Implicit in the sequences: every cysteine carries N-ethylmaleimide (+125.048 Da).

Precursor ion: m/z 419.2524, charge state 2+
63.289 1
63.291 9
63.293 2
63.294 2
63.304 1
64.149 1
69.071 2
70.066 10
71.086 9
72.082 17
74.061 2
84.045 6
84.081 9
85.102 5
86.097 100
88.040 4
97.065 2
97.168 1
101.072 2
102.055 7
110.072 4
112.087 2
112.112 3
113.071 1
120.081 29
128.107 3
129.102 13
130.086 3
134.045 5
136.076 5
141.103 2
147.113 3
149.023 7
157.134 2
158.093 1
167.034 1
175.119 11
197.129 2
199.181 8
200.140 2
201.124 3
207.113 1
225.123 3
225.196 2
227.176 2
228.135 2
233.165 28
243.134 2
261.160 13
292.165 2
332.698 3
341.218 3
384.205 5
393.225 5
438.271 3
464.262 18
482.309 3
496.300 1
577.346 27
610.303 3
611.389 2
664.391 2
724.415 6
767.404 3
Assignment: LFIAFAR (0.98)
Molecular formula: C42H64N10O8
Calculated monoisotopic mass: 836.4909 Da
Order not fixed by the main ion series: F5-A6
Identified fragments: 175.119 y1 | 393.225 y3 | 464.262 y4 | 577.346 y5 | 724.415 y6 | 261.160 b2 | 158.093 y1-NH3 | 233.165 a2 | 86.097 imm(L/I) | 112.087 imm(R-NH3) | 120.081 imm(F)

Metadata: Material from Drosophila melanogaster was analysed. Experimental condition: strain: S2R+; material: cells; genotype: control knockdown (lacZ dsRNA). The peptides result from digestion with trypsin. Instrument and fragmentation method: Q Exactive Plus, HCD.